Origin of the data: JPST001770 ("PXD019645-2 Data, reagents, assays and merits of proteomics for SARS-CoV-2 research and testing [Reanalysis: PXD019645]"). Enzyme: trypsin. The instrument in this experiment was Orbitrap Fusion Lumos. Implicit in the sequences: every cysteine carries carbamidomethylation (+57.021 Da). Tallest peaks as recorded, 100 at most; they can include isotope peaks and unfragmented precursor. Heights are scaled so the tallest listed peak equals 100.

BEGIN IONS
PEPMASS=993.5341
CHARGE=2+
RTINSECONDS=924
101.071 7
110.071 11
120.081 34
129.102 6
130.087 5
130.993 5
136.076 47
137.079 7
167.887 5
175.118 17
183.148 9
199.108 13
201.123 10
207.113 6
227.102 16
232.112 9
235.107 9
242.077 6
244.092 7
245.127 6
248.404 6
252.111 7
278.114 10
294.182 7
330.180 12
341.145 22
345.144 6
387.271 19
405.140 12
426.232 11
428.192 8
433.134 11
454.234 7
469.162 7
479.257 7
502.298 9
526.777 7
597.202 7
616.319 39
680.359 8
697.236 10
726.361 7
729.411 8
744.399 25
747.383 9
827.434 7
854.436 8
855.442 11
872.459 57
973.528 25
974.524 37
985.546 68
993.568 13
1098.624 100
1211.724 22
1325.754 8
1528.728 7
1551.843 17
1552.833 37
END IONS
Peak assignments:
175.118	y1 +R
387.271	y3 +IV
502.298	y4 +D
744.399	y6 +NQ
872.459	y7 +Q
985.546	y8 +I
1098.624	y9 +L
1325.754	y11 +NI
1551.843	y13 +PE
201.123	b2 +LS
330.180	b3-H2O
199.108	int(PE-CO)
207.113	int(SF-CO)
227.102	int(PE)
235.107	int(SF)
244.092	int(EN)
341.145	int(PEN)
101.071	imm(Q)
120.081	imm(F)
Top candidate: LSFSPENILIQNQDIVR [99%]
Mods: none | Chemical formula: C88H144N24O28 | Calculated mass: 1985.0582 Da | Precursor error: -2.3 ppm | Intensity explained: 49% | Bond coverage: 10 of 16